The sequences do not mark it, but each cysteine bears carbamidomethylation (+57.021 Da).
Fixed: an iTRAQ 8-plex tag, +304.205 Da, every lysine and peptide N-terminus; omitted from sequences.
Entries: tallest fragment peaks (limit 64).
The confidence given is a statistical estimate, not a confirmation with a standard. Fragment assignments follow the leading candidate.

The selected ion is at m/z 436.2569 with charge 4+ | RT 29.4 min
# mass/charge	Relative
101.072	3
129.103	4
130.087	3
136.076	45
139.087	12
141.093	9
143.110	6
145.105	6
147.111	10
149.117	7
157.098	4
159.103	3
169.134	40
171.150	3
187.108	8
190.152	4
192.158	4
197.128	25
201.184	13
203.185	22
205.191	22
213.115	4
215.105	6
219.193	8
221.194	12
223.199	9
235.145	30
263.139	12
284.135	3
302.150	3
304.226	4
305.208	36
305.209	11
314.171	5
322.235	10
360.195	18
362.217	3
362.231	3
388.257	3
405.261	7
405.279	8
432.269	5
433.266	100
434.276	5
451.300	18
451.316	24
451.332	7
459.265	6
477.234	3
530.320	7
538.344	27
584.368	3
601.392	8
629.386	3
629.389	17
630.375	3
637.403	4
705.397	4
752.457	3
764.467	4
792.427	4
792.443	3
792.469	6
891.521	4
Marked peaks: [(101.072, "imm(Q)"), (136.076, "imm(Y)"), (305.209, "intact tag"), (314.171, "int(VVD)"), (405.279, "a1"), (433.266, "b1"), (451.316, "y1"), (477.234, "int(YVVD)"), (530.320, "b2"), (538.344, "y2"), (601.392, "a3"), (629.389, "b3"), (637.403, "y3"), (752.457, "y4"), (792.443, "b4"), (891.521, "b5")]
Plausible peptides:
* QPVYVVDVSK (prob. 99%)
Elemental formula: C66[13C]14H132N18[15N]2O22; Source protein: NADH dehydrogenase [ubiquinone] 1 alpha subcomplex subunit 9, mitochondrial (NDUFA9, A0ABI7ZGA4); Measured neutral mass: 1740.998 Da; Stretches of unproven order: none

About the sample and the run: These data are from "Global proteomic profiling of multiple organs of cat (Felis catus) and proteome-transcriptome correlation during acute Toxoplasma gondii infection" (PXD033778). The sample derives from Felis catus. Cats were orally infected with Toxoplasma gondii PRU cysts or given PBS, and six organs were harvested on day 7 post-infection. iTRAQ 8-plex proteomics compared infected and control cats in each organ. Sample details: time: 7 days post-infection. Protease for the digest: trypsin. MS/MS acquired on TripleTOF 5600.